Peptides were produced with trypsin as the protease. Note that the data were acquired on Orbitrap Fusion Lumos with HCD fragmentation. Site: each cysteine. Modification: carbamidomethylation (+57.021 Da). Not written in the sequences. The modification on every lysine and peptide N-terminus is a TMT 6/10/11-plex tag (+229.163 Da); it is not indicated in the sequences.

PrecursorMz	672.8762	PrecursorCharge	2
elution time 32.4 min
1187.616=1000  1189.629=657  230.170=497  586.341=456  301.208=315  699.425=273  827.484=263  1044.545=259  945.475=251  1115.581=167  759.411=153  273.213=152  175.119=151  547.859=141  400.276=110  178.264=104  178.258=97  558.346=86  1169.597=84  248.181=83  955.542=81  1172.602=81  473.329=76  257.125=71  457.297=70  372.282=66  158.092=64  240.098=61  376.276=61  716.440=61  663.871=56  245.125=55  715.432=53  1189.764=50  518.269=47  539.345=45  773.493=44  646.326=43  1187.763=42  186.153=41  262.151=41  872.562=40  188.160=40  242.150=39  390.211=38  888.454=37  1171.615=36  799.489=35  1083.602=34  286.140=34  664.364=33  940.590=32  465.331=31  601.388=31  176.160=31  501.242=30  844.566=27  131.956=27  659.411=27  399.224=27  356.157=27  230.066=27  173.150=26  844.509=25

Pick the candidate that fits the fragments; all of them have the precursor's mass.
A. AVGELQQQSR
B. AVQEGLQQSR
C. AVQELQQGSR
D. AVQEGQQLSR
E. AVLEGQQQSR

A. Ion types: b and y; matched: 17 for A, 11 for B, 7 for C, 7 for D and 13 for E.

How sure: near certain
Matched peaks: 158.092 (y1-NH3) | 175.119 (y1) | 230.170 (cleaved tag) | 242.150 (internal-LQ) | 245.125 (y2-NH3) | 257.125 (internal-QQ) | 262.151 (y2) | 273.213 (a1) | 286.140 (internal-VGE) | 301.208 (b1) | 372.282 (a2) | 390.211 (y3) | 399.224 (internal-VGEL) | 400.276 (b2) | 457.297 (b3) | 501.242 (y4-NH3) | 518.269 (y4) | 558.346 (a4) | 586.341 (b4) | 646.326 (y5) | 663.871 (p-H2O 2+) | 664.364 (p-NH3 2+) | 699.425 (b5) | 759.411 (y6) | 799.489 (a6) | 827.484 (b6) | 888.454 (y7) | 945.475 (y8) | 955.542 (b7) | 1044.545 (y9) | 1083.602 (b8)